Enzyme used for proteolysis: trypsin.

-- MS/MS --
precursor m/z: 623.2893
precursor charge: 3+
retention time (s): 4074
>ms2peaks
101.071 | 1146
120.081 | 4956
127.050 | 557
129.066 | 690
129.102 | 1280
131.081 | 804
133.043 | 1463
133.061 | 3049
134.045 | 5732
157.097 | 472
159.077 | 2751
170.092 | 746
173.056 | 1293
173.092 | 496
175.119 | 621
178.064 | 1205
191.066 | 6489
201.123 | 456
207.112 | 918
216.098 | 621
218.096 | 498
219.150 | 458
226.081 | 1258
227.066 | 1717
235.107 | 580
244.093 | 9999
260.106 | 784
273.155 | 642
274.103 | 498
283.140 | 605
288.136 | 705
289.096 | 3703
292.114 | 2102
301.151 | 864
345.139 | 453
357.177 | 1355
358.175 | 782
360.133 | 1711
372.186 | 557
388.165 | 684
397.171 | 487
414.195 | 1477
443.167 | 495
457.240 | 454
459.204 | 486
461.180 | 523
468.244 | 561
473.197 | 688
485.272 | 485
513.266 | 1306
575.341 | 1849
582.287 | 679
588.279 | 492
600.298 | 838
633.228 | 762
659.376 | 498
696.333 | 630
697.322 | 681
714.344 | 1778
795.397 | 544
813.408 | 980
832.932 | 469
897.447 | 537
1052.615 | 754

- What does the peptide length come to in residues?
  Its length is 19 residues.

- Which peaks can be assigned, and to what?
  101.07	imm Q
120.08	imm F
129.10	internal GV-CO
131.08	internal AS-CO
133.04	imm C(cam)
134.05	y1
157.10	internal GV
159.08	internal AS
173.06	y2-H2O
173.09	internal AT
191.07	y2
207.11	internal SF-CO
216.10	a2
226.08	b2-H2O
227.07	b2-NH3
235.11	internal SF
244.09	b2
260.11	internal VC(cam)
274.10	y3-H2O
283.14	internal QAT-H2O
289.10	internal C(cam)Q
292.11	y3
301.15	internal QAT
345.14	y4-H2O
357.18	b3
358.18	internal QATG
360.13	internal C(cam)QA
388.17	internal VC(cam)Q
397.17	b4-NH3
414.20	b4
459.20	internal VC(cam)QA
461.18	internal C(cam)QAT
473.20	y5-H2O
485.27	a5
513.27	b5
582.29	b6-H2O
600.30	b6
633.23	y6-H2O
696.33	b8-H2O
697.32	b8-NH3
714.34	b8
795.40	b9-H2O
813.41	b9

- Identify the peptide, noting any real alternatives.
  DQIGVSGGVASFVC(cam)QATGD [99%]

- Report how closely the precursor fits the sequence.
  The mass error is +2.3 ppm, as the calculated m/z is 623.2879.

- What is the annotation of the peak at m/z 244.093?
  mz=244.093; ion=b2; description=the first 2 residues (DQ), charge 1+